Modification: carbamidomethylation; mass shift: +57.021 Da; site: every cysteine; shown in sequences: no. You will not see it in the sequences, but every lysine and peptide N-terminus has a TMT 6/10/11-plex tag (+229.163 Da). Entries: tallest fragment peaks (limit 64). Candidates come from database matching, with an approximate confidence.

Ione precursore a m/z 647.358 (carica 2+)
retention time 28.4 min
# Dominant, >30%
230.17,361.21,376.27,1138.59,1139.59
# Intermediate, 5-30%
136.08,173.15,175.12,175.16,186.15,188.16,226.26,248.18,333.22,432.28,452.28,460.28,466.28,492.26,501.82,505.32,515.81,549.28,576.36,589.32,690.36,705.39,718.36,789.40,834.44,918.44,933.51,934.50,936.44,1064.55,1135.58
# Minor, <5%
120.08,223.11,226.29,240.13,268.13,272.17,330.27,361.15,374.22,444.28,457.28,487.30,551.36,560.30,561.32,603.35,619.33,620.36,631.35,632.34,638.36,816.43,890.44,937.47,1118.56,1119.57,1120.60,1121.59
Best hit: MVQ(+0.98)EAEK
P(correct): 0.99
Calculated monoisotopic mass: 1292.7052 Da
Share of listed intensity explained: 56%
Backbone bonds with an ion: 6 of 6
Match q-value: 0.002
Observed mass: 1292.701 Da
Peak annotations: 230.17 is intact tag; 333.22 is a1; 361.21 is b1; 376.27 is y1; 432.28 is a2; 460.28 is b2; 505.32 is y2; 561.32 is a3; 576.36 is y3; 589.32 is b3; 638.36 is precursor-H2O 2+; 705.39 is y4; 718.36 is b4; 789.40 is b5; 816.43 is y5-H2O; 834.44 is y5; 890.44 is a6; 918.44 is b6; 933.51 is y6

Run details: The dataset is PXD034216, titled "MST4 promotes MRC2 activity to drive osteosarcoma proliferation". Sample: Homo sapiens. Proteolysis was carried out with trypsin. The measurements used Orbitrap Fusion as the mass spectrometer and HCD for fragmentation.